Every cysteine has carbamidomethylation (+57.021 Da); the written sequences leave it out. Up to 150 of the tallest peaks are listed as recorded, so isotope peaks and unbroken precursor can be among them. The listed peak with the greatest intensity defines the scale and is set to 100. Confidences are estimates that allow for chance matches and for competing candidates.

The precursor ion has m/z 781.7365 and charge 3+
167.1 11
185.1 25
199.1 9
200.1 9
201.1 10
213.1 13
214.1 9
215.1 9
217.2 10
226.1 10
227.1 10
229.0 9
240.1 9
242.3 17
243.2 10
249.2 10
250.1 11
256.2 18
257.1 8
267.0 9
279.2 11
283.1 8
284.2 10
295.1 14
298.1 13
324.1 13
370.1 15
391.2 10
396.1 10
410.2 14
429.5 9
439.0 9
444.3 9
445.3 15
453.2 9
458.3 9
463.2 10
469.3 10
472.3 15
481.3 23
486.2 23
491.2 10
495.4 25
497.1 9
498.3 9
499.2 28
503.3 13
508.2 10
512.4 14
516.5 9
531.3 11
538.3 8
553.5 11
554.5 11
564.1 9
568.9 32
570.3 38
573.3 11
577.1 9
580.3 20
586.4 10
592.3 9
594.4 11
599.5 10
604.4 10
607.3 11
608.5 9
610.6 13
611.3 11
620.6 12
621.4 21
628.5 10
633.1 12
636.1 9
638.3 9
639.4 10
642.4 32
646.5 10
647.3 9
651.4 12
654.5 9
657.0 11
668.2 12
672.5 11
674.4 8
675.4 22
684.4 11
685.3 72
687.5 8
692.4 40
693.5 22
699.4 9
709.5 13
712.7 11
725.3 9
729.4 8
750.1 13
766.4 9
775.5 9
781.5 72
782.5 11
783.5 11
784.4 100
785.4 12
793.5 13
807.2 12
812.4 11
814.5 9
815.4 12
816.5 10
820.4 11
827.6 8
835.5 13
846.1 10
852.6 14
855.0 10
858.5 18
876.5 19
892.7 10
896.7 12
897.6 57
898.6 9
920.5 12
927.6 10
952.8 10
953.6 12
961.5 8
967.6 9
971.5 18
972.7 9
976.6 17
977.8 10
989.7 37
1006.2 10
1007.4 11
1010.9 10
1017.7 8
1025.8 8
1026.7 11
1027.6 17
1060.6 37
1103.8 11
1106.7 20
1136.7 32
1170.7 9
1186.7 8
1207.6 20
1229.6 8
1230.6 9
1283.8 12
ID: QLHELAPSIFFYLVDAEQGR[Label:13C(6)15N(4)] - 0.99
Molecular formula: C102[13C]6H161N23[15N]4O31; Theoretical neutral mass: 2342.1935 Da; Precursor error: -2.5 ppm; Cleavages seen: 13 of 19; From protein: ER membrane protein complex subunit 1 (EMC1, Q8N766); Position in protein: 661-680; Organism: Homo sapiens; Observed mass: 2342.188 Da
Interpreted peaks: y1 (185.1); y4 (499.2); y5 (570.3); y6 (685.3); y7 (784.4); y8 (897.6); y9 (1060.6); y10 (1207.6); b4 (508.2); b5 (621.4); b6 (692.4); b8 (876.5); b9 (989.7); b10 (1136.7); b10^2 (568.9); b11 (1283.8); b11^2 (642.4); y1-H2O (167.1); y4-H2O (481.3); y7-H2O (766.4); b4-NH3 (491.2); b6-H2O (674.4); b6-NH3 (675.4); b9-H2O (971.5); y10^2 or b5-NH3 (604.4); b6 13C (693.5); y7 13C (785.4); y8 13C (898.6); b9-H2O 13C (972.7)

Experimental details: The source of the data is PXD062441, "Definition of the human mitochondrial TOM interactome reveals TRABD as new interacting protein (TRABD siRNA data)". This one is from Homo sapiens. Protease used: trypsin. The fragmentation method was HCD, and the measurements were made on Orbitrap Ascend. The fragment scans are low resolution (about ±0.5 m/z).